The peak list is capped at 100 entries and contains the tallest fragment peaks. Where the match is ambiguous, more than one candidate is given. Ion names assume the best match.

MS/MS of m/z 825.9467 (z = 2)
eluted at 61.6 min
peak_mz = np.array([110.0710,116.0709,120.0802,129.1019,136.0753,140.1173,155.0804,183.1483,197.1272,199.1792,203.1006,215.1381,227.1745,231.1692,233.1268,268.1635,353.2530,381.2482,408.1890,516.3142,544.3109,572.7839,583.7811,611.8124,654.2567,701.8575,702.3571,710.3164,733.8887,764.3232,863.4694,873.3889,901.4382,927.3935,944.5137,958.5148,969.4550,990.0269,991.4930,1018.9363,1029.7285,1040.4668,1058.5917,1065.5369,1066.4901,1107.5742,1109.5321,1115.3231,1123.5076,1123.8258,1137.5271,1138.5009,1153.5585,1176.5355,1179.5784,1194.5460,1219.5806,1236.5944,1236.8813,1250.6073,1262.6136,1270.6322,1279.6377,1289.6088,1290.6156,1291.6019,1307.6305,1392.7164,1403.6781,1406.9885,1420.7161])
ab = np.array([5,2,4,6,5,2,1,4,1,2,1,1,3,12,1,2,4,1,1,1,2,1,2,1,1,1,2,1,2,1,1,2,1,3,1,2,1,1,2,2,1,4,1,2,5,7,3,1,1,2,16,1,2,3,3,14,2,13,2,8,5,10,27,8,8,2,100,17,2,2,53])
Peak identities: {"231.17": "y2", "944.51": "y9", "1107.57": "y10", "1270.63": "y11", "268.16": "b3", "381.25": "b4", "544.31": "b5", "863.47": "b7", "1065.54": "b9", "1179.58": "b10", "1236.59": "b11", "1307.63": "b12", "1420.72": "b13", "1290.62": "b12-17", "1403.68": "b13-17", "701.86": "b13-18^2", "353.25": "a4", "516.31": "a5", "1279.64": "a12", "1392.72": "a13", "155.08": "internal-GP", "199.18": "internal-IL-28", "227.17": "internal-IL", "136.08": "Imm-Y"}
Likeliest peptide: LGPIYYRDSNGAILV (high, 99%)
Molecular formula: C76H119N19O22 | Calculated monoisotopic mass: 1649.8777 Da | Precursor mass error: +0.7 ppm | Backbone bonds with an ion: 10 of 14 | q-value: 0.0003 | Source protein: Ras-related protein Rab-21 (RAB21, Q17R06) | Position in protein: 81-95 | Species: Bos taurus | Measured neutral mass: 1649.879 Da

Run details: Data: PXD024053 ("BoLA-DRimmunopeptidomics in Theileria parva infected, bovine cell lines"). Sample from Bos taurus. No protease was used to prepare these peptides.